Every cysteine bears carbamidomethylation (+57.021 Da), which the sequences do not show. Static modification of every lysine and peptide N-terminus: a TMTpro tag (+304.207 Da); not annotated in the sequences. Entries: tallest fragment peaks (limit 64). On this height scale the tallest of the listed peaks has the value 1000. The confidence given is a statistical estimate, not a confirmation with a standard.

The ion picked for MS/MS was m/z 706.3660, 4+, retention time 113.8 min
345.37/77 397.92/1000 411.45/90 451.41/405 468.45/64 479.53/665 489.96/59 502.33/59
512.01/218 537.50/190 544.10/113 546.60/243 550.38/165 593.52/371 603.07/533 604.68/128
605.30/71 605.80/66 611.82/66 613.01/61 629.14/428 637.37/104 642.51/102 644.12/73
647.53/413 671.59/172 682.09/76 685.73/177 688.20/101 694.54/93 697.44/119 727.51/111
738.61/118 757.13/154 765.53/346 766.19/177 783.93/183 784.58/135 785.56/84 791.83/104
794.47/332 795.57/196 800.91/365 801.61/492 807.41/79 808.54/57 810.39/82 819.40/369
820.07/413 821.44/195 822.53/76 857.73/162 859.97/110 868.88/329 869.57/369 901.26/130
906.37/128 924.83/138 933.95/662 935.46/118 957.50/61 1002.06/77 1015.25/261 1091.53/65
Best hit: GCDALNSSLACLAVEYPM[Oxidation]VK
Match confidence: firm
Chemical formula: C109[13C]14H202N26[15N]4O38S3 | Monoisotopic mass: 2821.4310 Da | Bonds covered: 16 of 19 | Neutral mass: 2821.435 Da
Fragment annotation:
397.92  y4(2+)
451.41  y1
479.53  y5(2+)
544.10  y6(2+)
550.38  y2
593.52  y7(2+)
629.14  y8(2+)
637.37  b3
647.53  b10(2+)
697.44  y3
727.51  b11(2+)
765.53  y10(2+)
783.93  b12(2+)
794.47  y4
795.57  y4 13C
800.91  y11(2+)
810.39  b13-H2O(2+)
819.40  b13(2+)
821.44  b5
822.53  b5 13C
857.73  y12(2+)
859.97  b14-H2O(2+)
868.88  b14(2+)
901.26  y13(2+)
933.95  b15(2+)
935.46  b6
957.50  y5
1015.25  b16(2+)
1091.53  b8-H2O

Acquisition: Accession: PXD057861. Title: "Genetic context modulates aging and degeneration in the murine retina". The sample was taken from Mus musculus. Experimental condition: material: retina; mixed conditions: nine mouse strains at 4, 12 and 18 months, both sexes, plus pooled carrier channel. Enzyme used for proteolysis: trypsin. Fragmentation: CID; instrument: Orbitrap Eclipse. Fragments were measured at unit resolution, so match them within 0.5 m/z.